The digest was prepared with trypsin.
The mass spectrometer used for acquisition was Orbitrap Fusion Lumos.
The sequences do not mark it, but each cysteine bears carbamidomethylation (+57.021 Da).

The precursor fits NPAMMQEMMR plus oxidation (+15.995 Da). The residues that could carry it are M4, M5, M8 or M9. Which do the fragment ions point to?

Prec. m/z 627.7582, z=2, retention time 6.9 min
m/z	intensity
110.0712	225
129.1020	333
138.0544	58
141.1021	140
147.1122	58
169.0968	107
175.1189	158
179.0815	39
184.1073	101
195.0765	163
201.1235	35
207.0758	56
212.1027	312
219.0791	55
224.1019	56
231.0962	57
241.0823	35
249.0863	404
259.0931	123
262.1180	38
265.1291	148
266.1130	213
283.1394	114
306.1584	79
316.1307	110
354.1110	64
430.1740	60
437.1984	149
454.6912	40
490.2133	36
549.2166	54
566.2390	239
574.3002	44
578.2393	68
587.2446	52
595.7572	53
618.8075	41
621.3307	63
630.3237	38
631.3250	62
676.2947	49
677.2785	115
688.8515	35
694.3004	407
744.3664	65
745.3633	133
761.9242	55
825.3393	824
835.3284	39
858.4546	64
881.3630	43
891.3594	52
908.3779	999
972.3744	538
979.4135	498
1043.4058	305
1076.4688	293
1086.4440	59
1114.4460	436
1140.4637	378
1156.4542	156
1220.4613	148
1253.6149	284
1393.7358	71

So it is M4: NPAM[+15.9949]MQEMMR. Evidence: b4 at 430.1740 and y6 at 825.3393. Fits M4. Does not fit M5. Checked against y4 at 566.2390, y5 at 694.3004 and y6 at 825.3393: M4 fits, no fit for M8. ion(s): y4 at 566.2390, y5 at 694.3004 and y6 at 825.3393 | fits: M4 | does not fit: M9.

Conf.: 99%
Peaks accounted for:
* 175.1189 = y1
* 306.1584 = y2
* 437.1984 = y3
* 566.2390 = y4
* 694.3004 = y5
* 825.3393 = y6
* 972.3744 = y7
* 1043.4058 = y8
* 1140.4637 = y9
* 212.1027 = b2
* 283.1394 = b3
* 430.1740 = b4
* 549.2166 = y4-NH3
* 676.2947 = y5-H2O
* 677.2785 = y5-NH3
* 908.3779 = y7-CH4SO
* 979.4135 = y8-CH4SO
* 1076.4688 = y9-CH4SO
* 195.0765 = b2-NH3
* 265.1291 = b3-H2O
* 266.1130 = b3-NH3
* 184.1073 = a2
* 595.7572 = parent-CH4SO++
* 141.1021 = int. PA-CO
* 169.0968 = int. PA
* 219.0791 = int. AM[+15.9949]
* 316.1307 = int. PAM[+15.9949]